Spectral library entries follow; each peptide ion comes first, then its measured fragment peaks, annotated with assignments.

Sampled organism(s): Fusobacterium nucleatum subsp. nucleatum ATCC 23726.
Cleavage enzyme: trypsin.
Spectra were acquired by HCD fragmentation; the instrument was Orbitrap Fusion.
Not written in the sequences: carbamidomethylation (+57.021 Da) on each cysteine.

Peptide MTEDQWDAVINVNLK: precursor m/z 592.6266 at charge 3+
    143.118 (161)
    147.113 (339) y1+
    157.134 (229)
    159.092 (688) imm. W
    160.079 (173)
    173.455 (233)
    175.119 (122)
    185.165 (144)
    199.072 (170)
    200.140 (191)
    205.101 (132) a2+
    214.119 (290)
    215.139 (277)
    226.083 (517)
    227.067 (141)
    228.135 (376)
    233.096 (158) b2+
    233.165 (939)
    243.135 (196)
    244.093 (766)
    260.198 (176) y2+
    261.160 (376)
    285.088 (139)
    294.146 (243)
    303.215 (316)
    311.172 (283)
    327.131 (138)
    327.204 (247) int(VIN)
    328.162 (219) int(NVN)
    333.193 (187)
    339.167 (244)
    355.126 (121)
    357.214 (176) y3-NH3+
    374.241 (445) y3+
    398.168 (143)
    413.147 (114)
    418.242 (158)
    441.247 (236) int(INVN)
    473.310 (302) y4+
    476.182 (118)
    477.167 (155) b4+
    494.193 (127)
    502.300 (151)
    515.308 (121)
    531.327 (558)
    570.327 (156) y5-NH3+
    579.829 (135)
    587.353 (758) y5+
    599.378 (122)
    605.226 (214) b5+
    630.395 (596)
    636.371 (147)
    690.348 (120)
    700.438 (1000) y6+
    743.479 (402)
    799.506 (230) y7+
    814.517 (186)
    870.544 (163) y8+
    871.540 (513)
    906.332 (121) b7+
    972.586 (152)
    1029.608 (537)
    1140.640 (115)
    1158.650 (392)
Chance of being right: 99%

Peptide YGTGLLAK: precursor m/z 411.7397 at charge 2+
    91.054 (24)
    119.049 (61)
    120.081 (29)
    129.102 (125) y1-H2O+
    130.086 (84) y1-NH3+
    136.076 (1000) imm. Y
    143.118 (17) int(GL-CO)
    147.044 (47)
    147.113 (173) y1+
    148.076 (40)
    157.134 (19)
    159.077 (25) int(GT)
    171.113 (18) int(GL)
    175.119 (23)
    185.165 (14)
    189.087 (18)
    193.097 (43) a2+
    197.129 (22)
    198.088 (55) int(GTG-H2O)
    199.181 (136)
    200.140 (24) y2-H2O+
    215.139 (27)
    216.098 (19) int(GTG)
    218.150 (119) y2+
    221.092 (40) b2+
    223.108 (27)
    227.139 (19)
    227.176 (28)
    235.145 (36)
    246.182 (88)
    251.103 (36)
    254.150 (14) int(TGL-H2O)
    266.151 (22)
    272.161 (55) int(TGL)
    283.177 (37)
    284.161 (61)
    284.198 (31) int(GLL)
    301.188 (77)
    311.172 (36)
    329.183 (51) int(GTGL)
    331.235 (74) y3+
    333.189 (18)
    334.140 (132)
    352.151 (55)
    355.198 (16)
    372.225 (15)
    382.209 (24)
    396.261 (31)
    409.245 (36)
    414.272 (27)
    419.230 (14)
    424.257 (33)
    437.240 (17)
    444.319 (16) y4+
    447.225 (21)
    480.257 (23)
    495.294 (21)
    496.278 (31)
    501.341 (32) y5+
    597.325 (61)
    602.388 (20) y6+
    641.399 (21) y7-H2O+
    659.410 (49) y7+
    710.410 (22)
Chance of being right: 99%

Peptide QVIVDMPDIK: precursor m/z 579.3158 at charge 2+
    120.081 (207)
    129.102 (284) y1-H2O+
    130.086 (165) y1-NH3+
    138.091 (46)
    141.102 (47)
    147.113 (336) y1+
    155.118 (175)
    173.456 (70)
    179.049 (59)
    182.129 (492)
    183.113 (604)
    185.165 (166) int(VI-CO)
    200.140 (1000) a2+
    201.124 (92) int(DI-CO)
    210.124 (374) b2-H2O+
    211.108 (84) b2-NH3+
    213.087 (346) int(PD)
    213.160 (82) int(VI)
    214.119 (40)
    215.103 (37) int(VD)
    215.139 (131)
    219.080 (47) int(DM-CO)
    228.098 (67)
    228.135 (317) b2+
    229.118 (43) int(DI)
    233.165 (108)
    234.124 (47)
    242.187 (71) y2-H2O+
    243.134 (78)
    247.075 (54) int(DM)
    260.197 (610) y2+
    296.197 (88)
    298.176 (94)
    323.208 (206) b3-H2O+
    324.192 (115) b3-NH3+
    326.172 (183) int(PDI)
    328.187 (240) int(IVD)
    341.183 (37)
    341.219 (72) b3+
    344.128 (108) int(DMP)
    346.143 (35) int(VDM)
    375.224 (81) y3+
    383.230 (40)
    422.276 (58) b4-H2O+
    429.217 (56)
    454.267 (68) y4-H2O+
    457.212 (63) int(MPDI)
    459.155 (60) int(DMPD)
    464.251 (48)
    472.277 (791) y4+
    537.304 (332) b5-H2O+
    570.310 (35) prec-H2O++
    585.308 (38) y5-H2O+
    595.309 (36)
    603.318 (420) y5+
    668.344 (114) b6-H2O+
    671.308 (55)
    718.345 (404) y6+
    767.458 (47)
    817.413 (325) y7+
    852.548 (35)
    880.424 (132) b8-H2O+
    930.497 (255) y8+
    1033.442 (35)
Chance of being right: 99%

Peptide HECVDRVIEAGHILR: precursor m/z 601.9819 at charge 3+
    145.061 (96)
    147.113 (130)
    155.081 (150)
    173.056 (176)
    173.092 (68)
    173.455 (85)
    175.119 (232) y1+
    185.165 (89)
    212.103 (59)
    213.160 (86)
    215.139 (63)
    217.134 (58)
    226.155 (60)
    239.114 (134) a2+
    243.134 (87)
    244.166 (352)
    249.098 (62) b2-H2O+
    258.145 (142)
    267.109 (200) b2+
    274.104 (82)
    276.156 (188)
    284.088 (60)
    288.203 (82) y2+
    299.135 (76)
    301.130 (95)
    302.099 (708)
    302.151 (159)
    356.146 (68)
    369.177 (96)
    372.225 (99)
    387.188 (94)
    391.183 (138)
    394.210 (58)
    399.172 (63) b6++
    412.220 (58)
    415.183 (291)
    442.746 (1000)
    473.273 (142)
    486.257 (84)
    506.210 (145)
    514.252 (89)
    516.280 (110)
    577.248 (431)
    582.355 (164) y10++
    586.357 (65)
    613.331 (62)
    623.316 (125)
    633.800 (62) b11++
    641.327 (222)
    666.405 (132) y6+
    688.332 (80)
    689.403 (69) y12++
    690.332 (671)
    730.413 (151)
    769.419 (468) y13++
    787.432 (677)
    789.401 (408)
    795.448 (69) y7+
    824.935 (82) y14-H2O++
    833.941 (462) y14++
    884.486 (933)
    902.490 (294)
    908.533 (95) y8+
    1266.596 (68) b11+
Chance of being right: 99%

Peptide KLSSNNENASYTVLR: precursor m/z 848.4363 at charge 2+
    175.119 (443) y1+
    178.134 (115)
    183.113 (144)
    195.088 (153)
    197.104 (78)
    197.165 (85)
    200.140 (70)
    211.108 (118)
    224.176 (69) b2-H2O+
    225.099 (177)
    228.135 (621)
    234.124 (80)
    242.187 (86) b2+
    262.119 (72)
    271.177 (69) y2-NH3+
    288.204 (641) y2+
    310.116 (98)
    363.182 (146)
    375.204 (85)
    488.321 (118) y4+
    500.241 (318)
    516.315 (119)
    571.301 (79)
    615.753 (78)
    616.254 (268)
    616.755 (428)
    629.284 (141)
    633.748 (65)
    651.384 (97) y5+
    659.771 (67)
    660.272 (156)
    732.268 (64)
    732.392 (98)
    733.806 (104)
    738.417 (205) y6+
    758.327 (71)
    759.330 (78)
    790.828 (105)
    796.312 (70)
    809.454 (191) y7+
    839.930 (122) prec-NH3++
    921.390 (168)
    922.394 (362)
    923.393 (390)
    923.498 (338) y8+
    1036.418 (73)
    1037.422 (151)
    1038.421 (194)
    1052.540 (206) y9+
    1077.424 (84)
    1093.439 (281)
    1094.442 (761)
    1095.443 (1000)
    1166.583 (198) y10+
    1231.503 (212)
    1232.502 (358)
    1280.627 (151) y11+
    1318.534 (144)
    1319.534 (256)
    1367.658 (192) y12+
    1437.670 (83) y13-NH3+
    1454.691 (484) y13+
    1466.607 (99)
    1567.774 (140) y14+
Chance of being right: 99%